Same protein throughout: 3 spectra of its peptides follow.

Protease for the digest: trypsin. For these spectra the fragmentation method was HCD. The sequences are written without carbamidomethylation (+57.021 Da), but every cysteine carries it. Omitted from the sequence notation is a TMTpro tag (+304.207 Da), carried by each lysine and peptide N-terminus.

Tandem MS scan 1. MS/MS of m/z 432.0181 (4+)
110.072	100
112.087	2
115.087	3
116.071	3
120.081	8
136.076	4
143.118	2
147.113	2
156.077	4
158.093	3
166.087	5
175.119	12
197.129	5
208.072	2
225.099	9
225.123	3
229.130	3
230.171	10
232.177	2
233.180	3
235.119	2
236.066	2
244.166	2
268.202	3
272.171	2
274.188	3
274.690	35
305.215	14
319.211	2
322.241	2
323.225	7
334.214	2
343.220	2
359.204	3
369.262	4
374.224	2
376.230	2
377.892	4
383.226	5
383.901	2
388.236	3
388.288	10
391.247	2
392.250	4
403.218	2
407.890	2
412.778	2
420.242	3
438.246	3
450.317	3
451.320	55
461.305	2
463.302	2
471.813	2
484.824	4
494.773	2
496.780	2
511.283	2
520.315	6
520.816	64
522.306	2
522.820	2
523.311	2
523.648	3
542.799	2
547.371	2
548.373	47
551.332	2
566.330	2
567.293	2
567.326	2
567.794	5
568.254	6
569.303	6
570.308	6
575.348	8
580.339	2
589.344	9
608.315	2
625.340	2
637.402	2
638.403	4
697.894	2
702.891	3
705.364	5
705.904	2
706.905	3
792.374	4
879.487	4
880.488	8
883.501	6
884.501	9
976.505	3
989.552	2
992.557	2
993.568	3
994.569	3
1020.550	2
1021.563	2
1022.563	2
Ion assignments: 110.072 Imm-H | 235.119 HP internal | 274.690 y2 2+ | 305.215 intact tag | 343.220 y3 2+ | 369.262 b1 2+ | 412.778 b2 2+ | 451.320 y1 | 463.302 b3 2+ | 494.773 y6 2+ | 520.816 b4 2+ | 548.373 y2 | 580.339 b5-H2O 2+ | 589.344 b5 2+ | 883.501 y5-H2O
Top hit: KSTDHPK
Match probability: 99%

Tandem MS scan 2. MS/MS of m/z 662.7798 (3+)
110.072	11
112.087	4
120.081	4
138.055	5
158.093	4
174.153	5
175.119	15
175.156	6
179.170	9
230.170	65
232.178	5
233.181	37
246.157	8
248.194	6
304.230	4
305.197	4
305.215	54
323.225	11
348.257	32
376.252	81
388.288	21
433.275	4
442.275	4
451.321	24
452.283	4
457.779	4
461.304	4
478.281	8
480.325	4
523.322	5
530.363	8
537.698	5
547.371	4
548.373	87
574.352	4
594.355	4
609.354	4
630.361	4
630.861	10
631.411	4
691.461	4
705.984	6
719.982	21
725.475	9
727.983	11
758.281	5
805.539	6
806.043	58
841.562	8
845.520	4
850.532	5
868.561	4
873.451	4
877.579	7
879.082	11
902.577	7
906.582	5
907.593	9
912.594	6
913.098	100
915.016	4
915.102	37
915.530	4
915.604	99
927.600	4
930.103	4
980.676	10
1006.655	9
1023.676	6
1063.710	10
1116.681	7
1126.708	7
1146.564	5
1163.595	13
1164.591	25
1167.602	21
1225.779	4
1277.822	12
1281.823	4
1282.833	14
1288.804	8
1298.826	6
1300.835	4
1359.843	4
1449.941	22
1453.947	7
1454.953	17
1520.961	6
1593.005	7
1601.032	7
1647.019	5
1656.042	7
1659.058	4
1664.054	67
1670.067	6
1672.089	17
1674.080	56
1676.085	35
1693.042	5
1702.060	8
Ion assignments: 305.215 intact tag | 348.257 a1 | 376.252 b1 | 451.321 y1 | 530.363 y2-H2O | 537.698 y6 3+ | 548.373 y2 | 574.352 b3 | 631.411 PTK internal | 719.982 b5 2+ | 806.043 y6 2+ | 980.676 y3 | 1006.655 b4 | 1063.710 PTKK internal
Top hit: APTKKPK
Match probability: 90%

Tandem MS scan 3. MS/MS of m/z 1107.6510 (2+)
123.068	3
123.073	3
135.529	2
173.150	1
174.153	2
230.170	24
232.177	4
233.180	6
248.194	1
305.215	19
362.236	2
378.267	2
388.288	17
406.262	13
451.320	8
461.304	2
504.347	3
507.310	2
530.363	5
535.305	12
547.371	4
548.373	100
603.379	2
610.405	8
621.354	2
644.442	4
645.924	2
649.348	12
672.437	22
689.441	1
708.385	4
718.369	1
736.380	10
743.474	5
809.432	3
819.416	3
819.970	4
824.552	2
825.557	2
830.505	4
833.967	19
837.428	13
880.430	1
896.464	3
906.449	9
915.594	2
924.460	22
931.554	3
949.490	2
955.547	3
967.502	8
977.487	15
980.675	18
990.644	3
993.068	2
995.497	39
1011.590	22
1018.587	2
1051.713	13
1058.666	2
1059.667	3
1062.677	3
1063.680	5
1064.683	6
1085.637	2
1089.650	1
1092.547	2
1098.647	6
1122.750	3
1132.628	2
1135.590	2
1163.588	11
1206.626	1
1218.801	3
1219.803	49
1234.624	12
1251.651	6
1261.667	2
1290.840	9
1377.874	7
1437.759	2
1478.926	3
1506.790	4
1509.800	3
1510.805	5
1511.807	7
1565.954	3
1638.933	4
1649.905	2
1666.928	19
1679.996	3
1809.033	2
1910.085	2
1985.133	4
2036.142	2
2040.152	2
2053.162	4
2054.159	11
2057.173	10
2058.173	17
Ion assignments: 305.215 intact tag | 378.267 a1 | 406.262 b1 | 451.320 y1 | 504.347 AK internal | 507.310 a2 | 530.363 y2-H2O | 535.305 b2 | 548.373 y2 | 610.405 y6 2+ | 621.354 a3 | 645.924 y7 2+ | 649.348 b3 | 672.437 PAAK internal | 689.441 y8 2+ | 708.385 a4 | 718.369 b4-H2O | 736.380 b4 | 809.432 a5 | 819.416 b5-H2O | 833.967 b11 2+ | 837.428 b5 | 896.464 a6 | 906.449 b6-H2O | 924.460 b6 | 967.502 a7 | 977.487 b7-H2O | 980.675 y3 | 995.497 b7 | 1051.713 y4 | 1092.547 b8 | 1098.647 parent-H2O 2+ | 1122.750 y5 | 1135.590 a9 | 1163.588 b9 | 1206.626 a10 | 1219.803 y6 | 1234.624 b10 | 1290.840 y7 | 1377.874 y8 | 1478.926 y9 | 1565.954 y10 | 1638.933 a11 | 1649.905 b11-NH3 | 1666.928 b11 | 1679.996 y11 | 1809.033 y12
Top hit: TENSTSAPAAKPK
Match probability: 99%

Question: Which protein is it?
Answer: Histone H1.0 (H1-0, P07305, Homo sapiens).

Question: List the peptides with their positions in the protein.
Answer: TENSTSAPAAKPK (2-14), KSTDHPK (21-27), APTKKPK (133-139).

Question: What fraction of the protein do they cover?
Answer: 27 of 194 residues covered (14%).